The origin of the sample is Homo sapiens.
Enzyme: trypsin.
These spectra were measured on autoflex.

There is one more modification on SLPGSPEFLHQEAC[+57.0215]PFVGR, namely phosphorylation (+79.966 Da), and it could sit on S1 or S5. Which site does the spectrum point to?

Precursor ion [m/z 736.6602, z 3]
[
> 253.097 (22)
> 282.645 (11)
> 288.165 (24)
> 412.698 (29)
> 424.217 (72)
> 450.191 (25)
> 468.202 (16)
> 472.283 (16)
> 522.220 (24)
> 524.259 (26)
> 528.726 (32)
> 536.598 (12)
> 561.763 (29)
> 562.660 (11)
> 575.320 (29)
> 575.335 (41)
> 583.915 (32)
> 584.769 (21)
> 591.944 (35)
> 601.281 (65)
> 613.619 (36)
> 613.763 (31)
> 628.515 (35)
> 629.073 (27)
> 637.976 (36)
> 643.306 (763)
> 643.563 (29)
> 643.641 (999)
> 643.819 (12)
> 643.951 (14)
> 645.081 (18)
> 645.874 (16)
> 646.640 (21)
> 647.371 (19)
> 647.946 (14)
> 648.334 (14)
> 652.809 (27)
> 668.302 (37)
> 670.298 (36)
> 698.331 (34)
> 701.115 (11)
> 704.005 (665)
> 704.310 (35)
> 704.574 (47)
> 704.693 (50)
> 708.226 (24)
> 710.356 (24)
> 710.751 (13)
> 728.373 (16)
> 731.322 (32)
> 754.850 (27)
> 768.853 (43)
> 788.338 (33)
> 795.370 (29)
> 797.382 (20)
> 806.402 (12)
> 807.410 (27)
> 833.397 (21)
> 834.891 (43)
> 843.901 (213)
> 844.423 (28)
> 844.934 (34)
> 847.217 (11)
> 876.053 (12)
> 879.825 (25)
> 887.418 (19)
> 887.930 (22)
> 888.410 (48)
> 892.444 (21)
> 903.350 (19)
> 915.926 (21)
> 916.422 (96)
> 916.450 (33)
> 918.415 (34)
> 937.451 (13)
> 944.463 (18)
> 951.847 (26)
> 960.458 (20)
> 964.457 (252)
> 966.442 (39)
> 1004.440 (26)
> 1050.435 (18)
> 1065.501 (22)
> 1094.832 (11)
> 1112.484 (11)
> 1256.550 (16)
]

S1, not S5, is consistent with y15^2 at 887.418, y16^2 at 915.926 and y17^2 at 964.457. The location is S1: S[+79.9663]LPGSPEFLHQEAC[+57.0215]PFVGR.

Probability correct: 0.99
Annotated peaks: a2 (253.097), y5^2 (288.165), b5-98 (424.217), b10-98^2 (524.259), y5 (575.335), y17^3 (643.306), y17^3 iso1 (643.641), b12-98^2 (652.809), precursor-98^3 (704.005), y13^2 (795.370), b8-98 (797.382), y7 (806.402), y14-18^2 (834.891), y14^2 (843.901), y15^2 (887.418), y16^2 (915.926), y8-17 (918.415), y17^2 (964.457), b11-17 (1256.550)